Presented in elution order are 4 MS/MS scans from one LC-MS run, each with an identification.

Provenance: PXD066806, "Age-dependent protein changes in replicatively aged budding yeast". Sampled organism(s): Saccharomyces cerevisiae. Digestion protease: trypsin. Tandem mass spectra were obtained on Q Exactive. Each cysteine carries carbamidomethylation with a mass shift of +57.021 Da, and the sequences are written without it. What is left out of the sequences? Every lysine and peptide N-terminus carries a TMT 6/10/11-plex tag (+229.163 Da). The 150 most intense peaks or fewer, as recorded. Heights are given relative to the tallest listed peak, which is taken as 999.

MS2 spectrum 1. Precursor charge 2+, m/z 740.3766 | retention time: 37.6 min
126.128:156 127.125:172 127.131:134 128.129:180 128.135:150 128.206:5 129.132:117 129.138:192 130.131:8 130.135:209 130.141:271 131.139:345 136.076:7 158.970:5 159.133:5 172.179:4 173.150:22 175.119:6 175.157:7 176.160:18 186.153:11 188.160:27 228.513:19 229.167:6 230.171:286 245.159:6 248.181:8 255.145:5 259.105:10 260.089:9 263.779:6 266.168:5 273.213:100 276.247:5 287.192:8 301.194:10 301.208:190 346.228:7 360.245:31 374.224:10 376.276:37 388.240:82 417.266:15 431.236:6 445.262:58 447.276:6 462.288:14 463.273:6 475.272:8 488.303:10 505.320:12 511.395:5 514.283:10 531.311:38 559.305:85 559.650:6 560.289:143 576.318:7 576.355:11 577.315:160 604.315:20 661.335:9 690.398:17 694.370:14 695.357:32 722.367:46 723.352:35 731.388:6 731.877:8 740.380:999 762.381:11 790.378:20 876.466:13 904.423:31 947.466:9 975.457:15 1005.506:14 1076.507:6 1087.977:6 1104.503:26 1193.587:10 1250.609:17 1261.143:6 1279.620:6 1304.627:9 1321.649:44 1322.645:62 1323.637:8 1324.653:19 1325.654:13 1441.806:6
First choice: GSTEGENAEK (prob. 90%)
Molecular formula: C55[13C]8H104N14[15N]2O24; Bond coverage: 9 of 9; Species: Saccharomyces cerevisiae; Order not shown by the fragments: none
Interpreted peaks: 126.128 reporter, 127.125 reporter, 127.131 reporter, 128.129 reporter, 128.135 reporter, 129.132 reporter, 129.138 reporter, 130.131 reporter, 130.135 reporter, 130.141 reporter, 131.139 reporter, 230.171 intact tag, 287.192 b1, 346.228 a2, 374.224 b2, 376.276 y1, 447.276 a3, 475.272 b3, 505.320 y2, 576.318 a4, 576.355 y3, 604.315 b4, 661.335 b5, 690.398 y4, 731.388 parent-H2O++, 731.877 parent-NH3++, 762.381 a6, 790.378 b6, 876.466 y6, 904.423 b7, 947.466 a8, 975.457 b8, 1005.506 y7, 1076.507 a9, 1104.503 b9, 1193.587 y9

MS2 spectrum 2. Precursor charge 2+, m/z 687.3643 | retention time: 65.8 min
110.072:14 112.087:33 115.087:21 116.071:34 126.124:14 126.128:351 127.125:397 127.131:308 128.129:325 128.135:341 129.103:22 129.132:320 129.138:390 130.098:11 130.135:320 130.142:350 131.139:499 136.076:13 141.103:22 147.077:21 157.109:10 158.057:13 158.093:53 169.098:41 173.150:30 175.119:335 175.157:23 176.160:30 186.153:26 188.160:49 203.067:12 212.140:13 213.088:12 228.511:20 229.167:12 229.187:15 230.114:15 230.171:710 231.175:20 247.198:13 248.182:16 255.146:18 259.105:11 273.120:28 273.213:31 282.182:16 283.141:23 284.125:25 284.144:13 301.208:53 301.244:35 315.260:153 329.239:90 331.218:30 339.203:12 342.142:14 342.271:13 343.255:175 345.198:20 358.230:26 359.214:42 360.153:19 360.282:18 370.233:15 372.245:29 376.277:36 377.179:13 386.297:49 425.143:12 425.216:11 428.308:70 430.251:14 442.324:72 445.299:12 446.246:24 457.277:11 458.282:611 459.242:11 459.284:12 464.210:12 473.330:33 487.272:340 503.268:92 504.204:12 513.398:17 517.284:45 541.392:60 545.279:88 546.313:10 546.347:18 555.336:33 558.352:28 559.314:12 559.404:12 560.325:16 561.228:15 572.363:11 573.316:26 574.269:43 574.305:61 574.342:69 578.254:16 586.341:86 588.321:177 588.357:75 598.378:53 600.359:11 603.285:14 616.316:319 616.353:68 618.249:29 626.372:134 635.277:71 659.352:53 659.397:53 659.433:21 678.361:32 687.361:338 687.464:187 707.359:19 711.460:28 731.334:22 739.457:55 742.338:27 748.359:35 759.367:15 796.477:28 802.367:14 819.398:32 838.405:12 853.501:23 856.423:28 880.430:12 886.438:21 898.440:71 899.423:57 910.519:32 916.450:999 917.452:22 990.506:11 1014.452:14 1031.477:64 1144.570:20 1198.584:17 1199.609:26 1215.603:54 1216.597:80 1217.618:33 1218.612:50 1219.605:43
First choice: LDPALGGGSSDR (prob. 99%)
Molecular formula: C54[13C]4H97N16[15N]O21; Bond coverage: 10 of 11; Species: Saccharomyces cerevisiae; Order not shown by the fragments: S10-D11
Interpreted peaks: 112.087 imm R-NH3, 126.124 reporter, 126.128 reporter, 127.125 reporter, 127.131 reporter, 128.129 reporter, 128.135 reporter, 129.132 reporter, 129.138 reporter, 130.135 reporter, 130.142 reporter, 131.139 reporter, 141.103 PA-CO internal, 157.109 y1-H2O, 158.093 y1-NH3, 169.098 PA internal, 175.119 y1, 203.067 SD internal, 213.088 DP internal, 230.171 intact tag, 231.175 intact tag 13C, 259.105 GGGS internal, 273.120 y2-NH3, 282.182 PAL internal, 284.125 DPA internal, 315.260 a1, 339.203 PALG internal, 343.255 b1, 360.153 y3-NH3, 377.179 y3, 458.282 b2, 459.284 b2 13C, 464.210 y4, 504.204 y5-NH3, 555.336 b3, 561.228 y6-NH3, 578.254 y6, 598.378 a4, 618.249 y7-NH3, 626.372 b4, 635.277 y7, 678.361 parent-H2O++, 711.460 a5, 731.334 y8-NH3, 739.457 b5, 748.359 y8, 796.477 b6, 802.367 y9-NH3, 819.398 y9, 853.501 b7, 898.440 y10-H2O, 899.423 y10-NH3, 910.519 b8, 916.450 y10, 917.452 y10 13C, 1014.452 y11-NH3, 1031.477 y11, 1199.609 b11

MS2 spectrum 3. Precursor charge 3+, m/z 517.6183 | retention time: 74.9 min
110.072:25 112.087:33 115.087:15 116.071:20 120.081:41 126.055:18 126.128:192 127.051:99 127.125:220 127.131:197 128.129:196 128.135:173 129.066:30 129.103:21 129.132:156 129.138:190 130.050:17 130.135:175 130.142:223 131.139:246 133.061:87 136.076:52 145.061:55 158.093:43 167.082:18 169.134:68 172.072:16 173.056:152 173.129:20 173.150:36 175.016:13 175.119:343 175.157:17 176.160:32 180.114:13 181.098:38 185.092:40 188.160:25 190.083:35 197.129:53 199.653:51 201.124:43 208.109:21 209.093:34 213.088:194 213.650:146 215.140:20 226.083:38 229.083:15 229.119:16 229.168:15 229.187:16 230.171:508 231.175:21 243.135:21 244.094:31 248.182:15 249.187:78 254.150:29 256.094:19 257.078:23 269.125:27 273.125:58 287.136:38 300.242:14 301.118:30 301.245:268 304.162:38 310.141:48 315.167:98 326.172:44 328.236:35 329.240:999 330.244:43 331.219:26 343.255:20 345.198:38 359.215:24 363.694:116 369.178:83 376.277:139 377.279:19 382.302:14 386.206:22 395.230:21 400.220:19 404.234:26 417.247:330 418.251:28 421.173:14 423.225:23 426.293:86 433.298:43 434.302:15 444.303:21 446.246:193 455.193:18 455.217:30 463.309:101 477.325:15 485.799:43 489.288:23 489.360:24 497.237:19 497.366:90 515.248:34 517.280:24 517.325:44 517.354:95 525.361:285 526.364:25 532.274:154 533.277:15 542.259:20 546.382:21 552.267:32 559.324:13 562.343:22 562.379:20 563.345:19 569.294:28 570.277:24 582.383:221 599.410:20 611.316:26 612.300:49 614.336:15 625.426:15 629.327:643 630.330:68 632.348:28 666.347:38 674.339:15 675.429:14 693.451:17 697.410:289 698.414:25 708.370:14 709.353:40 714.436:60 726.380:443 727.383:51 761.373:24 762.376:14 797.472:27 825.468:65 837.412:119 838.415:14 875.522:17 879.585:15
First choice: VPVGDQPPDIER (prob. 99%)
Molecular formula: C65[13C]4H112N17[15N]O22; Bond coverage: 11 of 11; Species: Saccharomyces cerevisiae; Order not shown by the fragments: none
Interpreted peaks: 112.087 imm R-NH3, 126.128 reporter, 127.125 reporter, 127.131 reporter, 128.129 reporter, 128.135 reporter, 129.132 reporter, 129.138 reporter, 130.135 reporter, 130.142 reporter, 131.139 reporter, 145.061 GD-CO internal, 158.093 y1-NH3, 169.134 PV-CO internal, 173.056 GD internal, 175.119 y1, 185.092 PD-CO internal, 197.129 PV internal, 201.124 DI-CO internal, 213.088 PD internal, 215.140 IE-CO internal, 229.119 DI internal, 230.171 intact tag, 231.175 intact tag 13C, 243.135 IE internal, 244.094 DQ internal, 254.150 PVG internal, 287.136 y2-NH3, 301.118 GDQ internal, 301.245 a1, 304.162 y2, 310.141 PPD internal, 315.167 y5++, 326.172 PDI internal, 329.240 b1, 330.244 b1 13C, 363.694 y6++, 369.178 PVGD internal, 400.220 y3-NH3, 417.247 y3, 418.251 y3 13C, 423.225 PPDI internal, 426.293 b2, 455.217 PDIE internal, 497.237 PVGDQ internal, 497.366 a3, 515.248 y4-NH3, 525.361 b3, 526.364 b3 13C, 532.274 y4, 533.277 y4 13C, 552.267 PPDIE internal, 582.383 b4, 611.316 y5-H2O, 612.300 y5-NH3, 629.327 y5, 630.330 y5 13C, 697.410 b5, 698.414 b5 13C, 708.370 y6-H2O, 709.353 y6-NH3, 726.380 y6, 727.383 y6 13C, 797.472 a6, 825.468 b6, 837.412 y7-NH3, 838.415 y7-NH3 13C

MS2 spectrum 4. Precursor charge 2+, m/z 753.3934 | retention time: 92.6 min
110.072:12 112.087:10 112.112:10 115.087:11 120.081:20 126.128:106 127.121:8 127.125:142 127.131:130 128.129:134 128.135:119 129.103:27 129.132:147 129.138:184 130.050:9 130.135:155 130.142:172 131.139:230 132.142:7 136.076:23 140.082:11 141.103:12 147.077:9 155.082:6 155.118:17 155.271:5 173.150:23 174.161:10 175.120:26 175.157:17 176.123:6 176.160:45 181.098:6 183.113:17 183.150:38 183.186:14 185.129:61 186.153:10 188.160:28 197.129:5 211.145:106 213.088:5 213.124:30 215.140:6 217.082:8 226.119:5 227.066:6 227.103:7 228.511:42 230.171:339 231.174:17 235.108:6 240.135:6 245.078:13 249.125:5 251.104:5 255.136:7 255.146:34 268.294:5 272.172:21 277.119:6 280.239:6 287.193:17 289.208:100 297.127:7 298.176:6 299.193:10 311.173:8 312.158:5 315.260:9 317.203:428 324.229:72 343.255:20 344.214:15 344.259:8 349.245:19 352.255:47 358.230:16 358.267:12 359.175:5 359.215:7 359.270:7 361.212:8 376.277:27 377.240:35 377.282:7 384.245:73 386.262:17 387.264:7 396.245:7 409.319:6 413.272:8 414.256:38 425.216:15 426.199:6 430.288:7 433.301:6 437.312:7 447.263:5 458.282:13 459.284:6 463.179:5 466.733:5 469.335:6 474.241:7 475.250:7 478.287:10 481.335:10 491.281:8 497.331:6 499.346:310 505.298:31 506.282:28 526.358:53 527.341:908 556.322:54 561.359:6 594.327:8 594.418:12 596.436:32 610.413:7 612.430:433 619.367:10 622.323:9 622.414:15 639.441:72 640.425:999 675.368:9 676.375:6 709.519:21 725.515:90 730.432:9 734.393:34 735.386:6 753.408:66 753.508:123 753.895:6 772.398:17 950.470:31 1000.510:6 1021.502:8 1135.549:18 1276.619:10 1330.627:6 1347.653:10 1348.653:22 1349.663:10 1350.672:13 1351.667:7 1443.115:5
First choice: FEIDTDANVPR (prob. 90%)
Molecular formula: C63[13C]4H105N16[15N]O22; Bond coverage: 9 of 10; Species: Saccharomyces cerevisiae; Order not shown by the fragments: T5-D6
Interpreted peaks: 112.087 imm R-NH3, 120.081 imm F, 126.128 reporter, 127.121 reporter, 127.125 reporter, 127.131 reporter, 128.129 reporter, 128.135 reporter, 129.132 reporter, 129.138 reporter, 130.135 reporter, 130.142 reporter, 131.139 reporter, 132.142 reporter 13C, 175.120 y1, 176.123 y1 13C, 230.171 intact tag, 231.174 intact tag 13C, 255.146 y2-NH3, 272.172 y2, 349.245 a1, 377.240 b1, 478.287 a2, 506.282 b2, 556.322 y5, 619.367 b3, 734.393 b4, 772.398 y7, 950.470 b6, 1000.510 y9, 1021.502 b7, 1135.549 b8